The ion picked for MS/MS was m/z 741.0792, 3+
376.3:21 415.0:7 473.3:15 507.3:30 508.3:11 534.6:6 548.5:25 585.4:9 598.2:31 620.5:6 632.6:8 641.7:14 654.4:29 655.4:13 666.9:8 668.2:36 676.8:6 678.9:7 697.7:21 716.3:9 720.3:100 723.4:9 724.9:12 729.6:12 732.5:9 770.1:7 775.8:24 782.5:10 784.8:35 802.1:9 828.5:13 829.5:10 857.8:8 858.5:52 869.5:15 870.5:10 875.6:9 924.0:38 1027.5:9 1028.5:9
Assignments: 720.3 = b13++, 784.8 = b14++, 598.2 = b10++, 507.3 = y2, 654.4 = y3, 548.5 = b9++, 376.3 = y1, 697.7 = y11++, 869.5 = y5, 641.7 = b11++, 828.5 = b6, 655.4 = y3 13C, 508.3 = y2 13C, 782.5 = y4, 870.5 = y5 13C, 1027.5 = y7, 632.6 = b11-H2O++, 857.8 = b15++, 415.0 = b6++, 620.5 = y9++, 676.8 = b12++
Match: (+229.16)-GAHVYAPGIVSASQFMK(+229.16), probability 99%
Mass error: +1.2 ppm; Backbone bonds with an ion: 10 of 16; From protein: tRNA (cytosine(72)-C(5))-methyltransferase NSUN6 (NSUN6, Q8TEA1); Protein positions: 127-143; Precursor neutral mass: 2220.216 Da; Residues whose order the peaks leave open: G1-A6, P7-G8

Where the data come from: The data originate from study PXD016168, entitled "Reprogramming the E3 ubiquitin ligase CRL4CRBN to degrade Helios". The sample comes from Homo sapiens. The peptides result from digestion with trypsin. Mass spectrometer: Orbitrap Fusion Lumos. Fragmentation method: CID. Fragments were measured at unit resolution, so match them within 0.5 m/z.